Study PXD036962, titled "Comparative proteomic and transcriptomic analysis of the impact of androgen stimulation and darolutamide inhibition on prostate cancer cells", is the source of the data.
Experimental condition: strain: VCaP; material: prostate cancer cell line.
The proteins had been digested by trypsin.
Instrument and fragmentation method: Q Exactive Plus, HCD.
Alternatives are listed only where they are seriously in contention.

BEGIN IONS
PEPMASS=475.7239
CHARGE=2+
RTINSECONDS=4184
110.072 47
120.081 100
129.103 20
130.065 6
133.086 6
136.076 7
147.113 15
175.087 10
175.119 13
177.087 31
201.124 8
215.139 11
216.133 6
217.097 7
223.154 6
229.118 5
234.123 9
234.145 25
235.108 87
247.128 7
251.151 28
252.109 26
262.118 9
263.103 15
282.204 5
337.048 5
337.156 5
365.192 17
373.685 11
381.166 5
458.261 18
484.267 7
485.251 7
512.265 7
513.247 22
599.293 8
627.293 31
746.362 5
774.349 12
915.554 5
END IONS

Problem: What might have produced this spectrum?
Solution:
- DFLHNFSA, probability 0.95

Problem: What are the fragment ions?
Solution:
| m/z | ion |
|---|---|
| 110.07 | H immonium |
| 120.08 | F immonium |
| 177.09 | y_2 |
| 223.15 | int(LH-CO) |
| 234.12 | int(NF-CO) |
| 235.11 | a_2 |
| 251.15 | int(LH) |
| 252.11 | int(HN) |
| 262.12 | int(NF) |
| 263.10 | b_2 |
| 365.19 | int(LHN) |
| 485.25 | a_4 |
| 512.27 | int(FLHN) |
| 513.25 | b_4 |
| 599.29 | a_5 |
| 627.29 | b_5 |

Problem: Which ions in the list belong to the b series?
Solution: b2, b4 and b5.

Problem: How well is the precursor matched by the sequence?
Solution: The m/z calculates to 475.7220, so the error is +4.1 ppm.

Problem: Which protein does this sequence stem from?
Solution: Lysophospholipase D GDPD1 (GDPD1, Q8N9F7), residues 307 to 314.